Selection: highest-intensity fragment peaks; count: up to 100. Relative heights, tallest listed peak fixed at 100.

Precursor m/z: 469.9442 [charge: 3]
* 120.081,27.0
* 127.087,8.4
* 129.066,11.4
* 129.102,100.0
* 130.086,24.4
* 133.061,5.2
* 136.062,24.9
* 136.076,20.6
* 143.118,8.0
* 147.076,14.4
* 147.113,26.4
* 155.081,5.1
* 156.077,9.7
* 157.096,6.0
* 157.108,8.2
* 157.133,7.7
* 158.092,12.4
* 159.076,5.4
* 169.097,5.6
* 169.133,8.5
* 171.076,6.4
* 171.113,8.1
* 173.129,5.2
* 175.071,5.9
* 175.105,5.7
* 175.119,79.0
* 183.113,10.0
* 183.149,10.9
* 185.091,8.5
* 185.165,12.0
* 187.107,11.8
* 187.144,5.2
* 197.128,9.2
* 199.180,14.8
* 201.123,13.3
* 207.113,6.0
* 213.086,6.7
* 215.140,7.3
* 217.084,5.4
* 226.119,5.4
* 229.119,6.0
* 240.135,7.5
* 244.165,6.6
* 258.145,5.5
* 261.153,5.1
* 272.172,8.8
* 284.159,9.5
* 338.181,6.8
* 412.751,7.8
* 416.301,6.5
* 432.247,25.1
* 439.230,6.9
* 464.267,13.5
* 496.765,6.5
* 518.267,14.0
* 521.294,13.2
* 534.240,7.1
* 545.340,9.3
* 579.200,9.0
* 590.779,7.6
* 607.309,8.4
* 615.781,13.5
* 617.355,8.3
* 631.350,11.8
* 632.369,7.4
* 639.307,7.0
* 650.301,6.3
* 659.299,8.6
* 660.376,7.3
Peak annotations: 175.119 is y1; 416.301 is y3; 545.340 is y4; 660.376 is y5; 157.108 is b2^2; 432.247 is b7^2; 496.765 is b8^2; 617.355 is b10^2; 158.092 is y1-17; 521.294 is b4-17; 261.153 is b4-17^2; 464.267 is precursor-17^3
Peptide: RRPQPLDELKR
Reliability: high, 98%
Molecular formula: C60H106N22O17
Error: +0.1 ppm
From protein: MISP family member 3 (Misp3, A0A087WQ89)
Position in protein: 91-101
Taxon: Mus musculus

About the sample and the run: The biological material was derived from Mus musculus. Experimental condition: material: kidney mitochondrial membranes; genotype: Ndufs4 knockout (-/-); health: Leigh syndrome model; time: age 4-5 weeks. Digested with trypsin. Recorded with HCD fragmentation (instrument: Q Exactive HF).